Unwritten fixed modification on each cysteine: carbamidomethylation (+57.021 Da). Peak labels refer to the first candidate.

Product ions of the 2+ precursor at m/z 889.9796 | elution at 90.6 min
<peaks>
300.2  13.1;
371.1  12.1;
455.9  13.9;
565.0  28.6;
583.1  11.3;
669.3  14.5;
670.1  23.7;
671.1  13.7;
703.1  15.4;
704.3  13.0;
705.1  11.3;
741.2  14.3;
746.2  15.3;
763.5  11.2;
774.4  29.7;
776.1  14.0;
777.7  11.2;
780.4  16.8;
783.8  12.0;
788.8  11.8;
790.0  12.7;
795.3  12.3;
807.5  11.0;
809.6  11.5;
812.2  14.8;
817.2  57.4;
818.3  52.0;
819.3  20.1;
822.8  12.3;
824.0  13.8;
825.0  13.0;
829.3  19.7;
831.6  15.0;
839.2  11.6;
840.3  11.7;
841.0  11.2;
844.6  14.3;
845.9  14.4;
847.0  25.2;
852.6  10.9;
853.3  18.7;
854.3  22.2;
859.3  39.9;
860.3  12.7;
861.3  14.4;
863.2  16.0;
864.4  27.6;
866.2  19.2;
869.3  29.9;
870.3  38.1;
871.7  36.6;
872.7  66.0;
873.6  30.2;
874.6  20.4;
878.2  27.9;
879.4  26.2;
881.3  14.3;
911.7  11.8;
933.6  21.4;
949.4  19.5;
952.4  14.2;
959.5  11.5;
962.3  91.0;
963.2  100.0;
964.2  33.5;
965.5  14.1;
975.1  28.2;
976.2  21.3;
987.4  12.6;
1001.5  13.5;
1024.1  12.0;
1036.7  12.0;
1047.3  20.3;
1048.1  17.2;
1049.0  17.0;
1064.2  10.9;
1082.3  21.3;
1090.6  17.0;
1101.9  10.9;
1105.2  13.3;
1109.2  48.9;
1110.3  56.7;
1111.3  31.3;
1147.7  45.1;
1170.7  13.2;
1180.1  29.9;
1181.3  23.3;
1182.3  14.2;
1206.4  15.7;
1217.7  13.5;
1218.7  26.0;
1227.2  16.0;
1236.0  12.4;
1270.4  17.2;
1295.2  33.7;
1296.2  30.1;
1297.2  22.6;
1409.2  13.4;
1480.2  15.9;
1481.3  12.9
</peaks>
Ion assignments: no ion series assigned
Shortlist: unassigned
Neutral mass: 1777.945 Da

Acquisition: Digestion enzyme: trypsin. Fragmentation = CID. Expect fragment mass errors of up to 0.5 m/z.